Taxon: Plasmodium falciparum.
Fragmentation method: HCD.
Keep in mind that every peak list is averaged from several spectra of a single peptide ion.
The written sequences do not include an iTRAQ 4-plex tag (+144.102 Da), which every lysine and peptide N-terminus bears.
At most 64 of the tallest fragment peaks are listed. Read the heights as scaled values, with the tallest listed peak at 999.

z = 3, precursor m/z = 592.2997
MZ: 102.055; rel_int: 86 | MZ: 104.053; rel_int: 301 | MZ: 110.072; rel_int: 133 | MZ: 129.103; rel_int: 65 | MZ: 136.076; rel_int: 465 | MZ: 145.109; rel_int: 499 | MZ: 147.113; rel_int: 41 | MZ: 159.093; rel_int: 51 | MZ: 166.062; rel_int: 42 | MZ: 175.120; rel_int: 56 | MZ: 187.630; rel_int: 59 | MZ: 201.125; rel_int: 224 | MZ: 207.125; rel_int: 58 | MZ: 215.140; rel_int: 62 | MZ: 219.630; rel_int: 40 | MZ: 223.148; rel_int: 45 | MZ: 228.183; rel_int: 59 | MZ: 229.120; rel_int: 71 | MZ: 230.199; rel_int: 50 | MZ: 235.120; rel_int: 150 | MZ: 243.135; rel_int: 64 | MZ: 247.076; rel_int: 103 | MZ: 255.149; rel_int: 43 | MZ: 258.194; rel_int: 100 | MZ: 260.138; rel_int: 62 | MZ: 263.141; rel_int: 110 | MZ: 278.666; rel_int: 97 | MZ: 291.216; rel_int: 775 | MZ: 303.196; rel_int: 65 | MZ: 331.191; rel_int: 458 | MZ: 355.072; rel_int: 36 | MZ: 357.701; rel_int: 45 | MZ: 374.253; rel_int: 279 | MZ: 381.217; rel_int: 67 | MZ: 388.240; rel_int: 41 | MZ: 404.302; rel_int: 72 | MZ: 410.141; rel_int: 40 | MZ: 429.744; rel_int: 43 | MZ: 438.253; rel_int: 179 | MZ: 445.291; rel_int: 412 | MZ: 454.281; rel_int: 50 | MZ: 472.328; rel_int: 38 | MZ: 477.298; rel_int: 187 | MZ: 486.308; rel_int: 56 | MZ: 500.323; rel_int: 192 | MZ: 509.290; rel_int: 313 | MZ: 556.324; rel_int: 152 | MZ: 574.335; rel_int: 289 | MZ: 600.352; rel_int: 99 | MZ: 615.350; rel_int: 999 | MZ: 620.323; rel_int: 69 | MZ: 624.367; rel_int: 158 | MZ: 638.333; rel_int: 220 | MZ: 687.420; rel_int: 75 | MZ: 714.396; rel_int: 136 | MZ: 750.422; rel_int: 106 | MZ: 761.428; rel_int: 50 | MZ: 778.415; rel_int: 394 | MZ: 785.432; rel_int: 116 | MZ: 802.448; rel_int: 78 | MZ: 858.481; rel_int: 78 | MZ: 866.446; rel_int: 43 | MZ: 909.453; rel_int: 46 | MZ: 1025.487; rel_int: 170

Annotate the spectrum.
291.216 y1; 438.253 y2; 219.630 y2²⁺; 509.290 y3; 255.149 y3²⁺; 638.333 y4; 866.446 y6; 258.194 b1; 500.323 b3; 615.350 b4; 778.415 b5; 909.453 b6; 374.253 y2-CH4SO; 187.630 y2-CH4SO²⁺; 445.291 y3-CH4SO; 223.148 y3-CH4SO²⁺; 574.335 y4-CH4SO; 620.323 y4-H2O; 687.420 y5-CH4SO; 802.448 y6-CH4SO; 230.199 a1; 472.328 a3; 750.422 a5; 201.125 internal-LD-CO; 215.140 internal-EL-CO; 229.120 internal-LD; 243.135 internal-EL; 247.076 internal-MD; 410.141 internal-DYM; 102.055 Imm-E; 104.053 Imm-M; 136.076 Imm-Y; 145.109 cleaved tag

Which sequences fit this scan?
LELDYMDIEAM(ox)K
Assignment confidence: high, 99%

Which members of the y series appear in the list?
y1, y2, y3, y4 and y6.

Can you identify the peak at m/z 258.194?
That's b1 at m/z 258.194, in other words the first residue (L), charge 1+.